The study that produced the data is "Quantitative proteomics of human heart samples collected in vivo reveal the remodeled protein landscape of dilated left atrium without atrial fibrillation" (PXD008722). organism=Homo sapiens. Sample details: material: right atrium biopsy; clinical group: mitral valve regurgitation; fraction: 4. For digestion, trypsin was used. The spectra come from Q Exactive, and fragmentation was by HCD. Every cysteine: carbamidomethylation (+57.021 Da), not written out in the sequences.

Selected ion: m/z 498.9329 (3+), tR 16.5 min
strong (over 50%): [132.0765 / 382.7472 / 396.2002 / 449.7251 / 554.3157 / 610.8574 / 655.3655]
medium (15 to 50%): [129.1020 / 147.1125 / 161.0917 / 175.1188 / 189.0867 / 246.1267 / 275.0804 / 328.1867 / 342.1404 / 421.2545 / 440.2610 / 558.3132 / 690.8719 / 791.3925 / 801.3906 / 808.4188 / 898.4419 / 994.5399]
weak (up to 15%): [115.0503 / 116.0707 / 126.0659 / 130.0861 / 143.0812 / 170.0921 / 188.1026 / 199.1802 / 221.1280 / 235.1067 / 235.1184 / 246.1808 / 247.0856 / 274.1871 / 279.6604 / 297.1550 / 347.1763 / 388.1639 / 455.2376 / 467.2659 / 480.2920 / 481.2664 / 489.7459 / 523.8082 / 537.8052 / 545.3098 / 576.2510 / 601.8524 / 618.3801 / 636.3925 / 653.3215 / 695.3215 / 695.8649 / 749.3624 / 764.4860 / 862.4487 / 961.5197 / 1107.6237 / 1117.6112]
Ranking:
1) NCILDDKRPHVK - 0.99
Modifications: only the fixed ones
Calculated monoisotopic mass: 1493.7773 Da
Matched intensity: 36%
From protein: Intermembrane lipid transfer protein VPS13A (VPS13A, Q96RL7)
Protein positions: 1455-1466
Taxon: Homo sapiens
Measured neutral mass: 1493.777 Da
Stretches of unproven order: P9-H10
Fragment matches: {"y(1)-18": 129.1020, "y(1)-17": 130.0861, "y(1)": 147.1125, "y(2)": 246.1808, "a(2)": 247.0856, "b(2)": 275.0804, "y(6)(2+)": 382.7472, "b(3)": 388.1639, "y(7)(2+)": 440.2610, "y(4)": 480.2920, "y(9)-18(2+)": 545.3098, "y(9)(2+)": 554.3157, "y(10)-18(2+)": 601.8524, "y(10)(2+)": 610.8574, "y(5)": 636.3925, "y(11)(2+)": 690.8719, "y(6)": 764.4860, "y(8)": 994.5399, "y(9)": 1107.6237}